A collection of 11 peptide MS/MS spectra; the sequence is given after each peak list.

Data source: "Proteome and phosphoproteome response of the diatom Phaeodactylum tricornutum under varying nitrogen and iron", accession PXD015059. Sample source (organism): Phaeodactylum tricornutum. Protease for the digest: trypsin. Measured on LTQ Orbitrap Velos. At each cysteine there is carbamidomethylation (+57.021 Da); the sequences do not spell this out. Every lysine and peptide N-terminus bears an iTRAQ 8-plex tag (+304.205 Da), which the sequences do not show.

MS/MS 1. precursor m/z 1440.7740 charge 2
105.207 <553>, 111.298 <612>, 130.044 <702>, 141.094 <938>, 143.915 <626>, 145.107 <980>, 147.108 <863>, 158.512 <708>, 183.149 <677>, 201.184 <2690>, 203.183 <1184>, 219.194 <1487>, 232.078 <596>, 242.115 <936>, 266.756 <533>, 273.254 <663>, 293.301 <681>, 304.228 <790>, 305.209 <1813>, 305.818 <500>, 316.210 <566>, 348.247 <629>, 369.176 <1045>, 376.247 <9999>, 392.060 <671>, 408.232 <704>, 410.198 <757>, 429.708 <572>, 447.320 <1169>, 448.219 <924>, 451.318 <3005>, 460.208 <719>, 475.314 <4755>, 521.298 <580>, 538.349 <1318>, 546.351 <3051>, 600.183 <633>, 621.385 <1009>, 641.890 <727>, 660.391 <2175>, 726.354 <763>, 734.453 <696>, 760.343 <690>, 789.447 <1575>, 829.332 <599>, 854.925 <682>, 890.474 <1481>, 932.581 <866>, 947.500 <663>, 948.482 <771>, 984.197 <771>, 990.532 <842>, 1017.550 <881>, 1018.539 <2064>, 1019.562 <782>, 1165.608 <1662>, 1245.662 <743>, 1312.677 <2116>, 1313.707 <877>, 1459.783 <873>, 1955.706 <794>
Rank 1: AVANETGAFFFLINGPEIM[Oxidation]SK
ID confidence: secure
Peaks accounted for:
451.318: y1
538.349: y2
376.247: b1
475.314: b2
546.351: b3
660.391: b4
789.447: b5
890.474: b6
947.500: b7
1018.539: b8
1165.608: b9
1312.677: b10
621.385: y3-CH4SO
348.247: a1
447.320: a2
305.209: cleaved tag

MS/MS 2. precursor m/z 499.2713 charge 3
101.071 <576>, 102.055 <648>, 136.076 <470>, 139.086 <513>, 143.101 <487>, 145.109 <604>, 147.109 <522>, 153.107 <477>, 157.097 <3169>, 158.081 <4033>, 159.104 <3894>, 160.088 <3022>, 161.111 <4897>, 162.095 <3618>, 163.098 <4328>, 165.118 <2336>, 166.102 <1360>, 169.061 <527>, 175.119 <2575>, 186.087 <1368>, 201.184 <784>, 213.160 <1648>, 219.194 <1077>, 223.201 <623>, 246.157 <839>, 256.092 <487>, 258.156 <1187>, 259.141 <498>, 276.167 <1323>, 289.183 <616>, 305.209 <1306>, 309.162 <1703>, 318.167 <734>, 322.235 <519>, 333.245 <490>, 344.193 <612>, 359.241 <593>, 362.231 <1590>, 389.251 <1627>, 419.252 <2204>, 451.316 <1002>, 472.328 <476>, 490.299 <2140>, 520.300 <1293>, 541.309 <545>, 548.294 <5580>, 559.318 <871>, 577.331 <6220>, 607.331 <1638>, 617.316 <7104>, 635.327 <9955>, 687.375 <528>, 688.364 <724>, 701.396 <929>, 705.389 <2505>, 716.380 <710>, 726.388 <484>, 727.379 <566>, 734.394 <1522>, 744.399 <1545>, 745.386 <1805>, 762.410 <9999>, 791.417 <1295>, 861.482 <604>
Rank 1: GGESVGQSTLTR
ID confidence: secure
Peaks accounted for:
175.119: y1
276.167: y2
389.251: y3
490.299: y4
577.331: y5
705.389: y6
762.410: y7
861.482: y8
362.231: b1
419.252: b2
548.294: b3
635.327: b4
734.394: b5
791.417: b6
258.156: y2-H2O
259.141: y2-NH3
559.318: y5-H2O
687.375: y6-H2O
688.364: y6-NH3
344.193: y6-H2O(2+)
744.399: y7-H2O
745.386: y7-NH3
617.316: b4-H2O
716.380: b5-H2O
520.300: a3
607.331: a4
157.097: internal-VG
186.087: internal-GQ
101.071: imm(Q)
102.055: imm(E)

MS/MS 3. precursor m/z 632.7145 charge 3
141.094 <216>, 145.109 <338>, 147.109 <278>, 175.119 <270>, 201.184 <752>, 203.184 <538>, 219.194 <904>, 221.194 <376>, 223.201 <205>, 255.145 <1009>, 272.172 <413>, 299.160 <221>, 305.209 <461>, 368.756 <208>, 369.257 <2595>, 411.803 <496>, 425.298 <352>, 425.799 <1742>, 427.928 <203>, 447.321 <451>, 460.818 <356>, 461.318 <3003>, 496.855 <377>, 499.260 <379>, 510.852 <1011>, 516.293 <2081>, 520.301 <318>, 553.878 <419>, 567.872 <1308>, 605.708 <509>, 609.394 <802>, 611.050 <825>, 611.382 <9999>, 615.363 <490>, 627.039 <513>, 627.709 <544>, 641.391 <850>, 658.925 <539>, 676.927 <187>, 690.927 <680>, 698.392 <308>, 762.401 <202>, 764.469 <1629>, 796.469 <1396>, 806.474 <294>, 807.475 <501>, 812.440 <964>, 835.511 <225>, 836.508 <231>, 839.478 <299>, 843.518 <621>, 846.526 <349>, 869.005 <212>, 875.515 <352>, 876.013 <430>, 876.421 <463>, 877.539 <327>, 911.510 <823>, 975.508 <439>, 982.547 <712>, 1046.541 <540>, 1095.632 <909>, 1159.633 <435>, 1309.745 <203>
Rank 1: KLAVNM[Oxidation]VPFPR
ID confidence: secure
Peaks accounted for:
175.119: y1
272.172: y2
516.293: y4
615.363: y5
762.401: y6
975.508: y8
1046.541: y9
1159.633: y10
369.257: b1(2+)
425.799: b2(2+)
461.318: b3(2+)
510.852: b4(2+)
567.872: b5(2+)
641.391: b6(2+)
690.927: b7(2+)
255.145: y2-NH3
499.260: y4-NH3
698.392: y6-CH4SO
812.440: y7-CH4SO
911.510: y8-CH4SO
982.547: y9-CH4SO
1095.632: y10-CH4SO
611.382: precursor-CH4SO(3+)
627.039: precursor-NH3(3+)

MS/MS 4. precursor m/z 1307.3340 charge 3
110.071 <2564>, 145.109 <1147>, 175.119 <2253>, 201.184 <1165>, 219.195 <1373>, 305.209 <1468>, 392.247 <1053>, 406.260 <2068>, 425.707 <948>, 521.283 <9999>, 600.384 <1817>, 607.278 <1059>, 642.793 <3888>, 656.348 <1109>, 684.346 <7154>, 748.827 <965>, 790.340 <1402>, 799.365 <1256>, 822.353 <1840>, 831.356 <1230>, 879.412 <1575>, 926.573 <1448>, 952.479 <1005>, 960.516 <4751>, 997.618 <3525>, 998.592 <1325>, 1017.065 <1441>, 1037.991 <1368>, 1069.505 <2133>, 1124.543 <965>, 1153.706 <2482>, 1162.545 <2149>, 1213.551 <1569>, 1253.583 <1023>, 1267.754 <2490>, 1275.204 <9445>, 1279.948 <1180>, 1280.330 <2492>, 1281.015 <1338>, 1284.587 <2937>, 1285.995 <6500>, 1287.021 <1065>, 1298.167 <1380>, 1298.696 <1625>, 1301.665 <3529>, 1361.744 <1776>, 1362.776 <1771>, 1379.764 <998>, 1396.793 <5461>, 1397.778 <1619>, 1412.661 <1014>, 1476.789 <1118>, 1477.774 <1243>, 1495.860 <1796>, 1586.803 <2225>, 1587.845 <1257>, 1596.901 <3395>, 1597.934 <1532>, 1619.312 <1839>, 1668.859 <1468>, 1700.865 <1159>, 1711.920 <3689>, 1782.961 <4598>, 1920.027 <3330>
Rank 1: TDYPSACNAM[Oxidation]ETLLLHADTVENGVALNVLQALR
ID confidence: secure
Peaks accounted for:
175.119: y1
600.384: y5
926.573: y8
997.618: y9
1153.706: y11
1267.754: y12
1396.793: y13
1495.860: y14
1596.901: y15
1711.920: y16
1782.961: y17
1920.027: y18
960.516: y18(2+)
1017.065: y19(2+)
406.260: b1
521.283: b2
684.346: b3
1213.551: b8
1284.587: b9
1069.505: b16(2+)
1162.545: b18(2+)
1412.661: b23(2+)
1379.764: y13-NH3
1253.583: b20-H2O(2+)
656.348: a3
1285.995: precursor-CH4SO(3+)
1301.665: precursor-NH3(3+)
110.071: imm(H)

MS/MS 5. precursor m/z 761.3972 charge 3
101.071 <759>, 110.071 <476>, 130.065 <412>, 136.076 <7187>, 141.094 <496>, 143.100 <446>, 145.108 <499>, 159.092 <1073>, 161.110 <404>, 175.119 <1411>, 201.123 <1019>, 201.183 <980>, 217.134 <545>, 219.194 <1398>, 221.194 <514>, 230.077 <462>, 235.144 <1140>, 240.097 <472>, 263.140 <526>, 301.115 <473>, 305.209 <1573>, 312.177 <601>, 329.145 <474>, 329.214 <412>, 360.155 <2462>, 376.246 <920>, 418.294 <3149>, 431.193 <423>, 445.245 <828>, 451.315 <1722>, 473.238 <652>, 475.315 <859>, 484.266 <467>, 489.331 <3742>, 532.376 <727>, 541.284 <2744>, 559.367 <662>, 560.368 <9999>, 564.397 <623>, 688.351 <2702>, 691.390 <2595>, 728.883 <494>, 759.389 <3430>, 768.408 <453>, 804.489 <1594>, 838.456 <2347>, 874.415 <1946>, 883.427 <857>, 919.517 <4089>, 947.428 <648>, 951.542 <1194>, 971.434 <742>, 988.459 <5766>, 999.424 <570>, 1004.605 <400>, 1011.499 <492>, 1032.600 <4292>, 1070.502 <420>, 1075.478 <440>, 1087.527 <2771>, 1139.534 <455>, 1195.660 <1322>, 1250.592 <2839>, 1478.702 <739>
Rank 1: LAAPFDLYVNDAFGTAHR
ID confidence: secure
Peaks accounted for:
175.119: y1
312.177: y2
484.266: y4
541.284: y5
688.351: y6
759.389: y7
874.415: y8
988.459: y9
1087.527: y10
1250.592: y11
1478.702: y13
418.294: b1
489.331: b2
560.368: b3
804.489: b5
919.517: b6
1032.600: b7
1195.660: b8
971.434: y9-NH3
1070.502: y10-NH3
532.376: a3
1004.605: a7
230.077: internal-ND
235.144: internal-YV-CO
263.140: internal-YV
301.115: internal-NDA
329.145: internal-VND
360.155: internal-PFD
431.193: internal-APFD
473.238: internal-PFDL
110.071: imm(H)
136.076: imm(Y)

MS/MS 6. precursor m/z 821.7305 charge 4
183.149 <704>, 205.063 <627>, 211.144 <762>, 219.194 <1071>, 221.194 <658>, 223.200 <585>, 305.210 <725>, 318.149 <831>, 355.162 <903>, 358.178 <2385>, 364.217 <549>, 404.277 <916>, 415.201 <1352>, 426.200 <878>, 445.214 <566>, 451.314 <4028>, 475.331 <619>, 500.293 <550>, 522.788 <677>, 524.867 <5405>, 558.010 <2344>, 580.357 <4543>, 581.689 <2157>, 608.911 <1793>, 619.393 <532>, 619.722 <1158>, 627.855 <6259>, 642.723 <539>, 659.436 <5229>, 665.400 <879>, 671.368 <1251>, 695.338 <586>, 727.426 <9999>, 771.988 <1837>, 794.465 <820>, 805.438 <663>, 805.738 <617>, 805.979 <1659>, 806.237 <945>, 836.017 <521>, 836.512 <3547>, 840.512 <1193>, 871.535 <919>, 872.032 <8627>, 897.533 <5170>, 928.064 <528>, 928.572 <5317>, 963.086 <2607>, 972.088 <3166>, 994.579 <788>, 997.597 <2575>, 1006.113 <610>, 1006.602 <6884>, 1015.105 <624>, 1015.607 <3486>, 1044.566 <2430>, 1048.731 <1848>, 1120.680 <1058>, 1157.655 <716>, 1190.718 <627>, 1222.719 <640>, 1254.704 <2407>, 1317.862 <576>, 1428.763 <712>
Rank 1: VLKVPATPQEALSSPLM[Oxidation]GLFEK
ID confidence: secure
Peaks accounted for:
451.314: y1
580.357: y2
727.426: y3
364.217: y3(2+)
840.512: y4
897.533: y5
1044.566: y6
522.788: y6(2+)
1157.655: y7
1254.704: y8
627.855: y8(2+)
671.368: y9(2+)
1428.763: y10
404.277: b1
475.331: b3(2+)
1048.731: b4
524.867: b4(2+)
608.911: b6(2+)
1317.862: b7
659.436: b7(2+)
771.988: b9(2+)
836.512: b10(2+)
872.032: b11(2+)
928.572: b12(2+)
972.088: b13(2+)
1015.607: b14(2+)
1120.680: b16(2+)
963.086: b13-H2O(2+)
1006.602: b14-H2O(2+)
183.149: internal-PL-CO
205.063: internal-M[Oxidation]G
211.144: internal-PL
318.149: internal-LM[Oxidation]G
355.162: internal-PQE
358.178: internal-PLM[Oxidation]
415.201: internal-PLM[Oxidation]G
305.210: cleaved tag

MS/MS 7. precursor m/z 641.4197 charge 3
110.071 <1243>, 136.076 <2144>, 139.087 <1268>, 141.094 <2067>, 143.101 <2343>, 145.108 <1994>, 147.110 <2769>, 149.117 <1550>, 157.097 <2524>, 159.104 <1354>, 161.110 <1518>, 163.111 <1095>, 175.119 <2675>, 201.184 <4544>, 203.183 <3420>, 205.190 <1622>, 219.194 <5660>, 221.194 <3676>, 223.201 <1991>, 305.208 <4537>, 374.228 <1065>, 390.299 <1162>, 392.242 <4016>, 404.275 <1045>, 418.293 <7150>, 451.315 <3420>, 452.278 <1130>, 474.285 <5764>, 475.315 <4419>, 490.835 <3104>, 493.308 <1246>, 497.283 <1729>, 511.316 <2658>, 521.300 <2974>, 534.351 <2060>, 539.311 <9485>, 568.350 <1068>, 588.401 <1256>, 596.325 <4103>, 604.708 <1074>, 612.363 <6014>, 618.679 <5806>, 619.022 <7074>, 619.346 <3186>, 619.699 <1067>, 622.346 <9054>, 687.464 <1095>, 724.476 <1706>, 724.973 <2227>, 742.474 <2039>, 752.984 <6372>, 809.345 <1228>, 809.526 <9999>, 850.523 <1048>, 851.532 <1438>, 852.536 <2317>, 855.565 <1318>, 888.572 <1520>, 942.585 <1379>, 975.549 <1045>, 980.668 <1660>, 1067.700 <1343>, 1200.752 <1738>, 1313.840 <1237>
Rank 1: IGPLGLSPKK
ID confidence: secure
Peaks accounted for:
451.315: y1
980.668: y3
490.835: y3(2+)
1067.700: y4
534.351: y4(2+)
724.476: y8(2+)
752.984: y9(2+)
418.293: b1
475.315: b2
742.474: b5
855.565: b6
942.585: b7
390.299: a1
724.973: y8(2+) 13C

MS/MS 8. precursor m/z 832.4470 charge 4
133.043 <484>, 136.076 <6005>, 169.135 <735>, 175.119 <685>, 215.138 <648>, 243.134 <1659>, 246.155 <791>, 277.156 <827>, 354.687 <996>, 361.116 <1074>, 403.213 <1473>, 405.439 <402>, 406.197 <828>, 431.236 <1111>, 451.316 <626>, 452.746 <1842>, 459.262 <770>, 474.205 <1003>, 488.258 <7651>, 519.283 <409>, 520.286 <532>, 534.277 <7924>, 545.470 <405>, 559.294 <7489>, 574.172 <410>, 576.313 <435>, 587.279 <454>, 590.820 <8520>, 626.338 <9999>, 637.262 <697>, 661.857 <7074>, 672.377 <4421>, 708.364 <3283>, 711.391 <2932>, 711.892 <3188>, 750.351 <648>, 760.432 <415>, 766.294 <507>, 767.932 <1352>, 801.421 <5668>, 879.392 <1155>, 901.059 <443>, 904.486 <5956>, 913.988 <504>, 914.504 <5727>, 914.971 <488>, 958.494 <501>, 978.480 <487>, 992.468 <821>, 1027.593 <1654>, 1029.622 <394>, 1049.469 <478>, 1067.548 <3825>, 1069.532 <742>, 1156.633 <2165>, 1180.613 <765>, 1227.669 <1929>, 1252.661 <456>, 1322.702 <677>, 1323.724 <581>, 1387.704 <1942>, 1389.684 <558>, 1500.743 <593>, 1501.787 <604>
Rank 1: M[Oxidation]GAGAPVYLAAVLEYLCAEILELAGNAAR
ID confidence: secure
Peaks accounted for:
175.119: y1
246.155: y2
431.236: y4
488.258: y5
559.294: y6
672.377: y7
801.421: y8
914.504: y9
1027.593: y10
1156.633: y11
1227.669: y12
1387.704: y13
708.364: b5
904.486: b7
1067.548: b8
1322.702: b11
1252.661: y23-H2O(2+)
215.138: internal-LE-CO
243.134: internal-LE
277.156: internal-YL
361.116: internal-CAE
406.197: internal-LEY
474.205: internal-LCAE
519.283: internal-LEYL
133.043: imm(C(cam))
136.076: imm(Y)

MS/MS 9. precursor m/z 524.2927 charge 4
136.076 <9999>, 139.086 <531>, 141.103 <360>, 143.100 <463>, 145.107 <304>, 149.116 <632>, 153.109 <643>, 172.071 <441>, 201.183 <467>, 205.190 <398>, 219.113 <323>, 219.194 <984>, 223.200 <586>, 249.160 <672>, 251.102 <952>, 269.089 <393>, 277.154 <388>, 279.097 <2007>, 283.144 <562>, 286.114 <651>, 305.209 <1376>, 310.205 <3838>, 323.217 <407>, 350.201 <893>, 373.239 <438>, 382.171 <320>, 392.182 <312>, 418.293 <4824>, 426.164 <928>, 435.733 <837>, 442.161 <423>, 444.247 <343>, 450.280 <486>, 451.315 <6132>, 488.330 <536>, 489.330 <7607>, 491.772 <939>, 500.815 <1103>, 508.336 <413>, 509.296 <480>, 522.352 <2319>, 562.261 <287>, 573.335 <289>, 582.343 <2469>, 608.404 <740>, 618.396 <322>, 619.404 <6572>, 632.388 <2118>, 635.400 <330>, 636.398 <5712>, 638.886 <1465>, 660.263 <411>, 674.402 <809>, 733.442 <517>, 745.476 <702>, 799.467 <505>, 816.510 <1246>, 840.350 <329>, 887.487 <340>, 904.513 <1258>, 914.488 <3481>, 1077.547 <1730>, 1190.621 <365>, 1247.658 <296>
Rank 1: LAFYDYIGNNPAK
ID confidence: secure
Peaks accounted for:
451.315: y1
522.352: y2
619.404: y3
310.205: y3(2+)
733.442: y4
904.513: y6
509.296: y7(2+)
418.293: b1
489.330: b2
636.398: b3
799.467: b4
914.488: b5
1077.547: b6
1190.621: b7
1247.658: b8
887.487: y6-NH3
444.247: y6-NH3(2+)
608.404: a3
172.071: internal-GN
219.113: internal-AF
249.160: internal-YI-CO
251.102: internal-YD-CO
277.154: internal-YI
279.097: internal-YD
286.114: internal-GNN
382.171: internal-AFY
392.182: internal-DYI
426.164: internal-FYD
442.161: internal-YDY
136.076: imm(Y)
305.209: cleaved tag

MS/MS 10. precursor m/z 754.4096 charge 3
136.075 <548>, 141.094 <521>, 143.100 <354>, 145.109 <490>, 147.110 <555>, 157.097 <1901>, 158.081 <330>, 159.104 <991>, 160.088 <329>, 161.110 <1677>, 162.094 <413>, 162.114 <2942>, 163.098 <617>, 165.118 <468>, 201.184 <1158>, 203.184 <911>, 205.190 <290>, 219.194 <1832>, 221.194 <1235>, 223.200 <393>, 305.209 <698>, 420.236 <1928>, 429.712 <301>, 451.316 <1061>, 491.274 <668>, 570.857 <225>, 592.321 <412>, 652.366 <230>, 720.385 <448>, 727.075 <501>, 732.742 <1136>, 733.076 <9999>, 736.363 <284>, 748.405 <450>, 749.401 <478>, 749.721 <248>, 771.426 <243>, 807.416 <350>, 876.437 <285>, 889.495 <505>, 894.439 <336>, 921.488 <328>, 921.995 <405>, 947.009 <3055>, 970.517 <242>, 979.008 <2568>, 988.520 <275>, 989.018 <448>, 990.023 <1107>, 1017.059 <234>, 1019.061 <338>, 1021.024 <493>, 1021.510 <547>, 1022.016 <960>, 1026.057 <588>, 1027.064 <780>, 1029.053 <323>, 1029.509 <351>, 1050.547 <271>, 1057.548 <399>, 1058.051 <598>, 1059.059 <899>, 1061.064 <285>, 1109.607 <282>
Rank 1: DATQSSYM[Oxidation]SSKK
ID confidence: probable
Peaks accounted for:
451.316: y1
771.426: y8(2+)
921.488: y11(2+)
420.236: b1
491.274: b2
592.321: b3
720.385: b4
807.416: b5
894.439: b6
889.495: y11-CH4SO(2+)
876.437: b6-H2O
733.076: precursor-CH4SO(3+)
748.405: precursor-H2O(3+)
136.075: imm(Y)
305.209: cleaved tag
921.995: y11(2+) 13C

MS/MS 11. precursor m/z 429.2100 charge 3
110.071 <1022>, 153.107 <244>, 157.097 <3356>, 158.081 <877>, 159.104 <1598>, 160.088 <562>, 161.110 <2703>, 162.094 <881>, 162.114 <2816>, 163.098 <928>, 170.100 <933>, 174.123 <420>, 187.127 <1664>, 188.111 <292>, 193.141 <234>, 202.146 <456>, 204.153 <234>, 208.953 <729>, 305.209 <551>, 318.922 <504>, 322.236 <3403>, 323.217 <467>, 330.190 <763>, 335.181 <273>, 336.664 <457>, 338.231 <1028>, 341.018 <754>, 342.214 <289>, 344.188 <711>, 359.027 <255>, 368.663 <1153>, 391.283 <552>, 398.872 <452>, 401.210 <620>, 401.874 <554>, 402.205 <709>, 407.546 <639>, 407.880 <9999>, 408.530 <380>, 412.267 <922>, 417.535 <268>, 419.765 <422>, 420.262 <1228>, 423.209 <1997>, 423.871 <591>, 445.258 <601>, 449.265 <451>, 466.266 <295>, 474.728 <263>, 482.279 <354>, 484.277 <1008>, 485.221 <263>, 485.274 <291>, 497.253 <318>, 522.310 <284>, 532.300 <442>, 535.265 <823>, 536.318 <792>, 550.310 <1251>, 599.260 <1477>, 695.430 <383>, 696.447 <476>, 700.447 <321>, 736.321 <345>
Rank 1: SGTHNM[Oxidation]YR
ID confidence: secure
Peaks accounted for:
485.221: y3
599.260: y4
736.321: y5
368.663: y5(2+)
449.265: b2
550.310: b3
344.188: b4(2+)
401.210: b5(2+)
474.728: b6(2+)
535.265: y4-CH4SO
336.664: y5-CH4SO(2+)
532.300: b3-H2O
335.181: b4-H2O(2+)
407.880: precursor-CH4SO(3+)
423.209: precursor-H2O(3+)
110.071: imm(H)